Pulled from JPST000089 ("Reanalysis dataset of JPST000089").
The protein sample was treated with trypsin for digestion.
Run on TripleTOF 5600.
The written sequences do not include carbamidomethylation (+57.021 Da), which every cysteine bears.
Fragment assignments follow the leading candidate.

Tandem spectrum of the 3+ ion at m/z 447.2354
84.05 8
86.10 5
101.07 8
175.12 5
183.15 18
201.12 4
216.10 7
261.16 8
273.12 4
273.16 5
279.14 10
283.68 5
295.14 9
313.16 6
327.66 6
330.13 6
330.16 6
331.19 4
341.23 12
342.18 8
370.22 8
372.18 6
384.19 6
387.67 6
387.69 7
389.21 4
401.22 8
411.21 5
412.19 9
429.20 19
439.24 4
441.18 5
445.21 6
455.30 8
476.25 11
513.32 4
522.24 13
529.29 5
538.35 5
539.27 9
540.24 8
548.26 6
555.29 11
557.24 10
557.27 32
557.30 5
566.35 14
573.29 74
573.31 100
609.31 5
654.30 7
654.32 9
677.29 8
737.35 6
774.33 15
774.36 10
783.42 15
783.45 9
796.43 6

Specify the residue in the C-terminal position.
It is lysine (K).

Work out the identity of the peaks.
immonium L/I = 86.10, immonium Q = 101.07, b2+ = 216.10, y3+ = 261.16, b3+ = 273.12, b4+ = 330.13, int. QGGV = 342.18, y4+ = 389.21, b5-NH3+ = 412.19, y5+ = 476.25, b6-H2O+ = 539.27, b6-NH3+ = 540.24, y6-H2O+ = 555.29, b6+ = 557.27, y6+ = 573.29, b7+ = 654.32, y8+ = 783.45

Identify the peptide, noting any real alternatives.
SQGGVQPIPSQGGK (very high, 99%)

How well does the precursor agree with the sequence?
The m/z calculates to 447.2370, so the error is -3.6 ppm.

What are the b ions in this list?
b2, b3, b4, b6 and b7.